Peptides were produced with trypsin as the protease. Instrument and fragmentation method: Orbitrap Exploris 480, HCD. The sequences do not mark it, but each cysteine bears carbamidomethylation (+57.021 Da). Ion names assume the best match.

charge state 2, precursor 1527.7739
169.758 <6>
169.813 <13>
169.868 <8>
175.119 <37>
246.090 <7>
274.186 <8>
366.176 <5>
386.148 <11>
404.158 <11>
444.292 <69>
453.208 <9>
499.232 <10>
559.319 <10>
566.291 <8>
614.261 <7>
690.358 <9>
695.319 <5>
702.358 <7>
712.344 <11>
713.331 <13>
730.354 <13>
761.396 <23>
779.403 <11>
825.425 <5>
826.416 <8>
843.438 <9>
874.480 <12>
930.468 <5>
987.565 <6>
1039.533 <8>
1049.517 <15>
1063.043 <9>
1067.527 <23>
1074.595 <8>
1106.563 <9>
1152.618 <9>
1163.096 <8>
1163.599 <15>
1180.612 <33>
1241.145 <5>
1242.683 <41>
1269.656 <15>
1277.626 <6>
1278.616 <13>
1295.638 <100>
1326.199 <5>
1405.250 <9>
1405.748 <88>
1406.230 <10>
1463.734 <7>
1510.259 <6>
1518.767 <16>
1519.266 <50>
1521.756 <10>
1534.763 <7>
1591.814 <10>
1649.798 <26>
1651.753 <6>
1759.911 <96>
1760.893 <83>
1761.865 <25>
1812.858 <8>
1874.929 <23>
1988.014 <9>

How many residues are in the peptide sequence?
Peptide length = 30 residues.

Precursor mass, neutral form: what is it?
3053.533 Da, i.e. (m/z − 1.00728) × 2.

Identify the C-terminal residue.
R, that is, arginine.

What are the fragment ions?
175.119 y(1) +R
274.186 y(2) +V
444.292 y(4) +AV
559.319 y(5) +D
690.358 y(6) +M
761.396 y(7) +A
874.480 y(8) +I
987.565 y(9) +L
1074.595 y(10) +S
1242.683 y(12) +PA
1405.748 y(13) +Y
1591.814 y(15) +AD
1759.911 y(17) +PA
1874.929 y(18) +D
1988.014 y(19) +L
1063.043 y(20)^2+ +H
1106.563 y(21)^2+ +S
1163.096 y(22)^2+ +I
1241.145 y(24)^2+ +GV
1269.656 y(25)^2+ +G
1326.199 y(26)^2+ +I
246.090 b(2) +NM
404.158 b(4) +GT
730.354 b(8)
843.438 b(9) +I
930.468 b(10) +S
1067.527 b(11) +H
1180.612 b(12) +L
1295.638 b(13) +D
1463.734 b(15) +PA
1534.763 b(16) +A
1649.798 b(17) +D
1812.858 b(18) +Y
386.148 b(4)-H2O
499.232 b(5)-H2O
614.261 b(7)-NH3
712.344 b(8)-H2O
713.331 b(8)-NH3
825.425 b(9)-H2O
826.416 b(9)-NH3
1049.517 b(11)-H2O
1277.626 b(13)-H2O
1278.616 b(13)-NH3
702.358 a(8)
1039.533 a(11)
1152.618 a(12)
1518.767 p-H2O^2+
1519.266 p-NH3^2+
366.176 int HLD
453.208 int SHLD
1163.599 y(22)^2+ iso1

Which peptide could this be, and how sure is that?
NMGTIGGVISHLDPAADYPASLIAMDAVVR, high, 99%

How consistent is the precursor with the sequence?
The m/z should be 1527.7730 in theory, so the error is +0.6 ppm.

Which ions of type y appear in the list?
y1, y2, y4, y5, y6, y7, y8, y9, y10, y12, y13, y15, y17, y18, y19, y20, y21, y22, y24, y25 and y26.

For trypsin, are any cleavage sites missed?
Zero missed sites.